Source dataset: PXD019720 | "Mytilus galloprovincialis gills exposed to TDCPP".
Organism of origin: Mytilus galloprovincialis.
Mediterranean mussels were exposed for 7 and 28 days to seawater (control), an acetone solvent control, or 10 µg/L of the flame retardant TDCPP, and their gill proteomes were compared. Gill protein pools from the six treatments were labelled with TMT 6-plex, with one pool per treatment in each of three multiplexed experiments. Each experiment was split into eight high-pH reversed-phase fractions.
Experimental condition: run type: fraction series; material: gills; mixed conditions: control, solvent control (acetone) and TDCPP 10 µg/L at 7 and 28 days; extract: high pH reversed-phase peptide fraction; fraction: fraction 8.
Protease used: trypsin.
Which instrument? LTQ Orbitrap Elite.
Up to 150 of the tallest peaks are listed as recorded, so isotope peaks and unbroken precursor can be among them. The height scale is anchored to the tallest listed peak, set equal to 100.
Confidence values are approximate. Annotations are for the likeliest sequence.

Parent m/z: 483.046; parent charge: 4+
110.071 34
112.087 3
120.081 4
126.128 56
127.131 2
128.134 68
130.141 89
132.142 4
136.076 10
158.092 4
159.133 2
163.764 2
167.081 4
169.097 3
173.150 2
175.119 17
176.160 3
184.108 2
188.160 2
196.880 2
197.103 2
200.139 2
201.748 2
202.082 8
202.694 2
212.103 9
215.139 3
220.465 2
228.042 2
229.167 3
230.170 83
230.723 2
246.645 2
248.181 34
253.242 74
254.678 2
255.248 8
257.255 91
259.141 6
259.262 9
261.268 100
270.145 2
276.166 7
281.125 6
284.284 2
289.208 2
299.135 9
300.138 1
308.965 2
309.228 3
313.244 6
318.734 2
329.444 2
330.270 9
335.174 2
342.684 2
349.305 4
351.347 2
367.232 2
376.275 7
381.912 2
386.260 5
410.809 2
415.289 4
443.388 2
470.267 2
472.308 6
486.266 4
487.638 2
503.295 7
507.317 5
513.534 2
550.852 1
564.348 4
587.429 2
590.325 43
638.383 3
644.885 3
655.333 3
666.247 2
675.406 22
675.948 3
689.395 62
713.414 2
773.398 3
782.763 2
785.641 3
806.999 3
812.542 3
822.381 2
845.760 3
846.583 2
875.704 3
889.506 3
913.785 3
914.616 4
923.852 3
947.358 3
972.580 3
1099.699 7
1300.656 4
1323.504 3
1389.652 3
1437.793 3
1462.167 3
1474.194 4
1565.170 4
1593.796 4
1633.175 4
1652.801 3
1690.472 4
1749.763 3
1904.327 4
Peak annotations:
m/z 112.087: immonium R-17
m/z 126.128: reporter ion
m/z 127.131: reporter ion
m/z 128.134: reporter ion
m/z 130.141: reporter ion
m/z 158.092: y(1)-17
m/z 175.119: y(1)
m/z 230.170: tag ion
m/z 259.141: y(2)-17
m/z 276.166: y(2)
m/z 415.289: b(3)^2
m/z 472.308: b(2)
m/z 486.266: y(4)-17
m/z 503.295: y(4)
m/z 564.348: b(6)^2
m/z 590.325: y(5)
m/z 689.395: y(6)
m/z 812.542: b(3)-17
m/z 889.506: y(8)
Proposed peptide: NK(tmt)K(tmt)PNSIVSNITR - confident
Elemental formula: C78[13C]8H151N23[15N]2O24
Theoretical neutral mass: 1928.1573 Da
Cleavages seen: 9 of 12
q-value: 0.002
Protein: Dimethylargininase (MGAL_10B057303, A0A8B6D255)
Location: 279-291
Observed mass: 1928.155 Da